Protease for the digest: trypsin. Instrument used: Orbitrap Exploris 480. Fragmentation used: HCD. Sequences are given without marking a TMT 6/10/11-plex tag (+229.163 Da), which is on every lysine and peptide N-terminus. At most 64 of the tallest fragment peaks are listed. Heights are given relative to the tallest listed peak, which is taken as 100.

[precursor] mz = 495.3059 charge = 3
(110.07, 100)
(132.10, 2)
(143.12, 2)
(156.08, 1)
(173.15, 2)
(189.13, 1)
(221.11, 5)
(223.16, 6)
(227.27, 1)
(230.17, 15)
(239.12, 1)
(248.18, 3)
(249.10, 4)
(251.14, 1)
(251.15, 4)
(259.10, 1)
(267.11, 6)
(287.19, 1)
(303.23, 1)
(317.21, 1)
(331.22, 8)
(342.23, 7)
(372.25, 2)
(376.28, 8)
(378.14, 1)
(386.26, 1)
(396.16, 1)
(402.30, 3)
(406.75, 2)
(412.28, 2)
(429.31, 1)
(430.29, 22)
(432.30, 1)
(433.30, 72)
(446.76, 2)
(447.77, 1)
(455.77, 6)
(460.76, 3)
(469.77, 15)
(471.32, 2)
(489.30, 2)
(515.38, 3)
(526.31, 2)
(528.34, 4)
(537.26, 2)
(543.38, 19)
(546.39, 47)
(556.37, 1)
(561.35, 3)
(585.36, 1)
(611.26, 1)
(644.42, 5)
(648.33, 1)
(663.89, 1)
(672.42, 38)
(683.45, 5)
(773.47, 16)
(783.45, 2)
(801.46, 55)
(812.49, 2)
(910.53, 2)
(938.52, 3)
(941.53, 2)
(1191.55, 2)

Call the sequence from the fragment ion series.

Precursor record: m/z 495.3059 | charge 3+ | neutral mass 1482.896 Da.

The y ladder begins at 19.018 (water plus a proton) and is read from the C-terminus:
y1 376.28: +357.26 = K(+229.16)
y2 433.30: +57.02 = G
y3 546.39: +113.09 = L/I
y4 683.45: +137.06 = H
y5 812.49: +129.04 = E
y6 941.53: +129.04 = E
Remaining mass between the last y ion and MH+: 542.37 = a stretch of undetermined residues

Reading from the N-terminal end, the b series starts at a proton (1.007):
b1 331.22: +330.21 = T with the terminal +229.16
b2 430.29: +99.07 = V
b3 543.38: +113.09 = L/I
b4 672.42: +129.04 = E
b5 801.46: +129.04 = E
b6 938.52: +137.06 = H
The gap from the last b ion to the whole peptide (MH+, less water) is 527.37, which corresponds to a stretch of undetermined residues

With a calculated mass of 1482.881 Da, TVIEEHLGK is the matched peptide. The masses do not tell L from I, so that choice is not read from the ladders.

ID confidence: confident
Marked peaks: imm(H) 110.07, internal HL-28 223.16, intact tag 230.17, internal EH-28 239.12, internal EH-18 249.10, internal HL 251.15, internal EE 259.10, internal EH 267.11, a1 303.23, b1 331.22, y4^2 342.23, y1 376.28, internal EEH-18 378.14, internal EEH 396.16, a2 402.30, y5^2 406.75, b2-18 412.28, b2 430.29, y2 433.30, b6-18^2 460.76, b6^2 469.77, parent-18^3 489.30, a3 515.38, b7^2 526.31, b3 543.38, y3 546.39, a4 644.42, b4 672.42, y4 683.45, a5 773.47, b5-18 783.45, b5 801.46, y5 812.49, a6 910.53, b6 938.52, y6 941.53